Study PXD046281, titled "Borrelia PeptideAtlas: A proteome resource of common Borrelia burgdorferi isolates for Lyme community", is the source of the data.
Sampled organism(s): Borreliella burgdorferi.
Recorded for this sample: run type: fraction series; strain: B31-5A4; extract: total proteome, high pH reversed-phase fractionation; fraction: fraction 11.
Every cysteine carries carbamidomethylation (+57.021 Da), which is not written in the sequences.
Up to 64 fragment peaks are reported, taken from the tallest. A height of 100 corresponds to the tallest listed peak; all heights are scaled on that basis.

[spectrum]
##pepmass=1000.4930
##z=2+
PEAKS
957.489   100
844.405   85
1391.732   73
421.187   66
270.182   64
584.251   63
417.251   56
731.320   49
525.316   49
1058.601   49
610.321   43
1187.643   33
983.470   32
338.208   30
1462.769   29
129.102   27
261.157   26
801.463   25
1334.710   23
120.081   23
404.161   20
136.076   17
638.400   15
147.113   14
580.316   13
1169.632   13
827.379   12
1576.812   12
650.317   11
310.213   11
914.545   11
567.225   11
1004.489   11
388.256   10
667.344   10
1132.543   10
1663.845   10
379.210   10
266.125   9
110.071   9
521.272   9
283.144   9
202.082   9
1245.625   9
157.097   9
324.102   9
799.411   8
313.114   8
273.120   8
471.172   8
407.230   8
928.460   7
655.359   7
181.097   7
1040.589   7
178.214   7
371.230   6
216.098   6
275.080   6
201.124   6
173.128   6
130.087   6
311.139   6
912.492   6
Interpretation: none found
Measured neutral mass: 1998.971 Da